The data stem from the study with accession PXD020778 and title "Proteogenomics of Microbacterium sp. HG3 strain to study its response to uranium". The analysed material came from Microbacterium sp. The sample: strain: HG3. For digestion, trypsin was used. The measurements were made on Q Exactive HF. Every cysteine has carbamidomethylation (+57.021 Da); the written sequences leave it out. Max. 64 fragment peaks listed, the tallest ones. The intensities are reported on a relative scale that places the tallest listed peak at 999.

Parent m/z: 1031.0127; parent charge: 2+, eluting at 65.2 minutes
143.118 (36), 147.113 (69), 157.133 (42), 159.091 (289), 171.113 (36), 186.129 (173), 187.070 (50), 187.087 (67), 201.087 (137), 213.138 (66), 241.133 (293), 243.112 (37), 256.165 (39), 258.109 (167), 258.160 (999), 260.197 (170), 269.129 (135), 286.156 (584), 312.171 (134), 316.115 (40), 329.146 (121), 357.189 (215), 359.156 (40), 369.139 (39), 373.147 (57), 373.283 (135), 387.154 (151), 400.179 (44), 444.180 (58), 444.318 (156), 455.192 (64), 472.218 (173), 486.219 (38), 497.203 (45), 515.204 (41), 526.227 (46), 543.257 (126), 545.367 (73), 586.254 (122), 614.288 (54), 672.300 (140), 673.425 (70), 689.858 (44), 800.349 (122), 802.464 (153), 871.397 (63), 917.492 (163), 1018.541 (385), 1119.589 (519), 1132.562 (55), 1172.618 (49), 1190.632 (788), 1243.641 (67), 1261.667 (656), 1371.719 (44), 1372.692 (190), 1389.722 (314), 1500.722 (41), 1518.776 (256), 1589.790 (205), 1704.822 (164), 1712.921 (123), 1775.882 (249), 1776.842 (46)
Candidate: WVADAEQAATTDEQTALLK (confidence 0.99)
Modifications: none
Theoretical neutral mass: 2060.0062 Da
Share of listed intensity explained: 81%
Backbone bonds with an ion: 17 of 18
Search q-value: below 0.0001
Precursor neutral mass: 2060.011 Da
Order taken from the database: W1-V2
Fragment matches: 143.118 [internal VA-CO] | 147.113 [y(1)] | 159.091 [immonium W] | 171.113 [internal VA] | 187.070 [internal AD] | 201.087 [internal AE] | 258.109 [internal EQ] | 258.160 [a(2)] | 260.197 [y(2)] | 286.156 [b(2)] | 316.115 [internal DAE] | 329.146 [internal AEQ] | 357.189 [b(3)] | 359.156 [internal EQT] | 373.283 [y(3)] | 387.154 [internal ADAE] | 444.318 [y(4)] | 472.218 [b(4)] | 543.257 [b(5)] | 545.367 [y(5)] | 672.300 [b(6)] | 673.425 [y(6)] | 800.349 [b(7)] | 802.464 [y(7)] | 871.397 [b(8)] | 917.492 [y(8)] | 1018.541 [y(9)] | 1119.589 [y(10)] | 1172.618 [y(11)-H2O] | 1190.632 [y(11)] | 1243.641 [y(12)-H2O] | 1261.667 [y(12)] | 1371.719 [y(13)-H2O] | 1372.692 [y(13)-NH3] | 1389.722 [y(13)] | 1518.776 [y(14)] | 1589.790 [y(15)] | 1704.822 [y(16)] | 1775.882 [y(17)]